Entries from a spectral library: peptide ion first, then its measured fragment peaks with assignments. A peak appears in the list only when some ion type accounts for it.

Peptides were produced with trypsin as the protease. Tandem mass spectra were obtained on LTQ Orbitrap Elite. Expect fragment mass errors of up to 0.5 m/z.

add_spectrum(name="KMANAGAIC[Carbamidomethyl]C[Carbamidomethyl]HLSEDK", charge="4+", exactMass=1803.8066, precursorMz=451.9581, ions=[(388.02, 41, "y9+++"), (428.22, 87, "b4-NH3+"), (445.18, 100, "b4+"), (478.18, 61, "y4+"), (498.27, 27, "b5-H2O+"), (516.25, 41, "b5+"), (524.66, 82, "y8++"), (573.31, 73, "b6+"), (644.43, 22, "b7+"), (728.41, 51, "y6+"), (888.29, 27, "y7+"), (1048.44, 40, "y8+")])
Reliability: 99%